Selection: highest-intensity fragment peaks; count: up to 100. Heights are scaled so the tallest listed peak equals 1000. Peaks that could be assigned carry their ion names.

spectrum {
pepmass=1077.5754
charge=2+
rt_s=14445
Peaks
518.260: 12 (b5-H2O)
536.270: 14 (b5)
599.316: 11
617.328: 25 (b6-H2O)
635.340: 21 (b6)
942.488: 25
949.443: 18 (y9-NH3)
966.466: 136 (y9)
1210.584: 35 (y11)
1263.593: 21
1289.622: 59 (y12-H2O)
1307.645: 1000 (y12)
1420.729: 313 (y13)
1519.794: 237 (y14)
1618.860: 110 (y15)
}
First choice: YLSTAVVLPMLPSSNTASFR - 0.90
Elemental formula: C97H156N24O29S; Monoisotopic mass: 2153.1191 Da; Error: +8.0 ppm; Explained intensity: 97%; Source protein: Eukaryotic translation initiation factor 3 subunit B (BN1205_053270, B9PYW7); Position in protein: 602-621; Protein's organism: Toxoplasma gondii

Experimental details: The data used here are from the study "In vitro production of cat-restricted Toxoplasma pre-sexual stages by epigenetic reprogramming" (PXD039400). The study covers Homo sapiens and Toxoplasma gondii RH. Protease: trypsin. MS instrument: Q Exactive HF.